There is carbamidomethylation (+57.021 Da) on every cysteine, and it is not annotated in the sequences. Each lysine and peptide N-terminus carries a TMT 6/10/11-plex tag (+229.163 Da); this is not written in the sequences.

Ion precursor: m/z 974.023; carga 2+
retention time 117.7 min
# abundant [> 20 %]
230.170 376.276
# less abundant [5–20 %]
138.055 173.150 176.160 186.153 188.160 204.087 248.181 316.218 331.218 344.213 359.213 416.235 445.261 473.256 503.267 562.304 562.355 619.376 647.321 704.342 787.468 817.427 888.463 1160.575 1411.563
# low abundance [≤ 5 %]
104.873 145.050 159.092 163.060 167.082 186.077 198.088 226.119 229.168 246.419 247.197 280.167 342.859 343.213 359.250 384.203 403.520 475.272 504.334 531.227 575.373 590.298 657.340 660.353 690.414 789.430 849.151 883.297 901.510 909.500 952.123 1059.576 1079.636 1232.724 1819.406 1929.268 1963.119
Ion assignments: 376.28 = y1, 562.36 = y2, 619.38 = y3, 690.41 = y4, 787.47 = y5, 901.51 = y6, 1059.58 = y8, 359.21 = b1, 416.24 = b2, 503.27 = b3, 590.30 = b4, 647.32 = b5, 704.34 = b6, 817.43 = b7, 888.46 = b8, 1160.58 = b11, 359.25 = y1-NH3, 331.22 = a1, 475.27 = a3, 562.30 = a4, 789.43 = a7, 226.12 = internal PAG, 159.09 = Imm-W, 230.17 = intact tag
First choice: EGSSGGLAGTNPAGWK
How sure: 99%
Mods: only the fixed ones | Source protein: GH16 domain-containing protein (EHUX00137_LOCUS46383, A0A6V2YZ68) | Location: 680-695 | Measured neutral mass: 1946.031 Da

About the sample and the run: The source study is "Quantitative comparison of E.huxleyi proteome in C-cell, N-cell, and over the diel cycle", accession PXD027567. The sample was obtained from Emiliania huxleyi. Digestion of the proteins employed trypsin. Fragmentation: HCD; instrument: Q Exactive HF.